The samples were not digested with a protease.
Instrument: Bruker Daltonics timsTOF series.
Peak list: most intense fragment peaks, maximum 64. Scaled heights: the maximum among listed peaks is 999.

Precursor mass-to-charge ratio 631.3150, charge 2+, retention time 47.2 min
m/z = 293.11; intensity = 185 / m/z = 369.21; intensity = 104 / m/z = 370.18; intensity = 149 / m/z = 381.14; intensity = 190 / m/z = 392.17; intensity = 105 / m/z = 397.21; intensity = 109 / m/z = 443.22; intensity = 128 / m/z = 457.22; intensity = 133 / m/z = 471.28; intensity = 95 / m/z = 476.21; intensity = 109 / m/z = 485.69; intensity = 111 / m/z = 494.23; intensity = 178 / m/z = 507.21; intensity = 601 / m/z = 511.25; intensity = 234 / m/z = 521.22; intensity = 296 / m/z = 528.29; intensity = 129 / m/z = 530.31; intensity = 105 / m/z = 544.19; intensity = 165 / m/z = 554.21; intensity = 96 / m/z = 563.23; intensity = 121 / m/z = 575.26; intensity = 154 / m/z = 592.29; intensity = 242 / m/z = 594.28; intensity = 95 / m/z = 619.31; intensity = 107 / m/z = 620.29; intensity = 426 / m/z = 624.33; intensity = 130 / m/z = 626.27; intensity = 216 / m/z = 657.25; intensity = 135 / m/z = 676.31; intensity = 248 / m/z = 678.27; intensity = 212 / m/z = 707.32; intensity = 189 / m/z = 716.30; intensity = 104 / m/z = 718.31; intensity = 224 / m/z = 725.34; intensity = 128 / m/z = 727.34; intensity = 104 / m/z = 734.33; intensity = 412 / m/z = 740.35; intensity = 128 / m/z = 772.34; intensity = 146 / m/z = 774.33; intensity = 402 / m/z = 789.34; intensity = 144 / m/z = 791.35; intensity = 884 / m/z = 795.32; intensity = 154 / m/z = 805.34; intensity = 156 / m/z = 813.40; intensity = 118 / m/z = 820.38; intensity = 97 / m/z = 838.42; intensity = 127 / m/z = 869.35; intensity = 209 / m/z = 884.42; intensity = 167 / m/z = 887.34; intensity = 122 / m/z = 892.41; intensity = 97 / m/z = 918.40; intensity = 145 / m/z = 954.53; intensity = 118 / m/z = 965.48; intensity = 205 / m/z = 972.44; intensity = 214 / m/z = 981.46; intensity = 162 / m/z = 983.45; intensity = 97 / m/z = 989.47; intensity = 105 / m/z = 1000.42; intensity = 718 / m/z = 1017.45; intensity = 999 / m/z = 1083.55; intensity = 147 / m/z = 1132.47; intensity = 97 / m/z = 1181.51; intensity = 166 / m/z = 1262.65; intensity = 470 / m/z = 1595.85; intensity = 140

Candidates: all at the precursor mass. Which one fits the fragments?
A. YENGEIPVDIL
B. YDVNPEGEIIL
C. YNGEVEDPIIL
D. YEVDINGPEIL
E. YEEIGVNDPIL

D
How many b and y ions does each candidate match? 2 for A, 2 for B, 2 for C, 9 for D and 3 for E.

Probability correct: 99%
Peak assignments: y4 471.28; y5 528.29; b2 293.11; b3 392.17; b4 507.21; b5 620.29; b6 734.33; b7 791.35; b9 1017.45; y6-H2O 624.33; b6-H2O 716.30; b7-NH3 774.33; b9-NH3 1000.42; a5 592.29; int(EVDI) 457.22